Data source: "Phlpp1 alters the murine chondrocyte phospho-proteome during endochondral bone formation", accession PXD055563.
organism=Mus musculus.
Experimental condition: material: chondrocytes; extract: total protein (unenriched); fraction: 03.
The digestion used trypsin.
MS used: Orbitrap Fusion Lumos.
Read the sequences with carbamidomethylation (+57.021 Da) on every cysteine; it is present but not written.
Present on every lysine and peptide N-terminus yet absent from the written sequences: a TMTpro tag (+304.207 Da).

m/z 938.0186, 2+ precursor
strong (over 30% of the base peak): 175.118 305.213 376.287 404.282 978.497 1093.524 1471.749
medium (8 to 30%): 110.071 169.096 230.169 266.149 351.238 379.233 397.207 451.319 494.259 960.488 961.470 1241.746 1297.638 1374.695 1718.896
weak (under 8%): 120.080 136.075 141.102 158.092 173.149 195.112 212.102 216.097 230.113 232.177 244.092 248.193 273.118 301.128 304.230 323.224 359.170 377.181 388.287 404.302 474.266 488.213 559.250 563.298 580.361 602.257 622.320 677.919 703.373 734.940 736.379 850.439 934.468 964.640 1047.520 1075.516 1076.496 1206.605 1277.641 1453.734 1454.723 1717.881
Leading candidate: VPPAIN[Deamidated]QFTQALDR
Probability: 0.99
Theoretical neutral mass: 1874.0223 Da
Explained intensity: 76%
Cleavages seen: 10 of 13
What each peak is: Imm-F (120.080) | int PA-CO (141.102) | y1-NH3 (158.092) | int PA (169.096) | y1 (175.118) | int PP (195.112) | int TQ-H2O (212.102) | int N[Deamidated]Q-CO (216.097) | int TQ (230.113) | int N[Deamidated]Q (244.092) | int PPA (266.149) | y2-NH3 (273.118) | intact tag (305.213) | int QFT-H2O (359.170) | a1 (376.287) | int QFT (377.181) | int PPAI (379.233) | int PAIN[Deamidated] (397.207) | b1 (404.282) | y4 (474.266) | int PPAIN[Deamidated] (494.259) | int PPAIN[Deamidated]Q (622.320) | y6 (703.373) | y13 2+ (736.379) | y7 (850.439) | y8-H2O (960.488) | y8-NH3 (961.470) | y8 (978.497) | y9-H2O (1075.516) | y9-NH3 (1076.496) | y9 (1093.524) | y10 (1206.605) | y11 (1277.641) | y12 (1374.695) | y13-H2O (1453.734) | y13-NH3 (1454.723) | y13 (1471.749)